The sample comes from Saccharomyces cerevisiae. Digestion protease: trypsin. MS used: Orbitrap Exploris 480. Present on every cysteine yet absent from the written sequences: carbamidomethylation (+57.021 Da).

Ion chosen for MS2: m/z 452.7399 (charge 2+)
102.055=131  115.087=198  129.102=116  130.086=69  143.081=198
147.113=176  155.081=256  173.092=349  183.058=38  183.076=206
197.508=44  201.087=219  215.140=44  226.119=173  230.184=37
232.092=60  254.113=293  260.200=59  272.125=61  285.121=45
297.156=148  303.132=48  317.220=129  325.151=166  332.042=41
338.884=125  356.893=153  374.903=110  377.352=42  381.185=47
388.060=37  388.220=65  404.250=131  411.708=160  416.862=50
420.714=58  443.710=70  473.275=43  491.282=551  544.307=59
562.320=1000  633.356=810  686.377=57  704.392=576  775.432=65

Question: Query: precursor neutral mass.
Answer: Taking the proton mass 1.00728 off the m/z and then multiplying by 2 gives 903.465 Da.

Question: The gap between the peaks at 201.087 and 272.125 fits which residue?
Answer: A difference of 71.038 is observed; it matches alanine (A), residue mass 71.037.

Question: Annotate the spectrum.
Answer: 147.113 -> y_1, 260.200 -> y_2, 317.220 -> y_3, 404.250 -> y_4, 491.282 -> y_5, 562.320 -> y_6, 633.356 -> y_7, 704.392 -> y_8, 775.432 -> y_9, 388.220 -> y_9++, 201.087 -> b_2, 272.125 -> b_3, 129.102 -> y_1-H2O, 130.086 -> y_1-NH3, 473.275 -> y_5-H2O, 544.307 -> y_6-H2O, 686.377 -> y_8-H2O, 183.076 -> b_2-H2O, 254.113 -> b_3-H2O, 325.151 -> b_4-H2O, 102.055 -> a_1, 173.092 -> a_2, 115.087 -> internal-AA-CO, 143.081 -> internal-AA, 232.092 -> internal-SSG, 303.132 -> internal-ASSG

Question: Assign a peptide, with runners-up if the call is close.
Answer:
1) EAAAASSGLK, probability 0.99

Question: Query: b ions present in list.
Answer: b2 and b3.

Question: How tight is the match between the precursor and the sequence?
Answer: From the calculated m/z, 452.7404, an error of -1.0 ppm follows.

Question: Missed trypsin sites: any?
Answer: Zero.

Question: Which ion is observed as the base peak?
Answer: m/z 562.320 represents y_6, namely the last 6 residues (ASSGLK), charge 1+.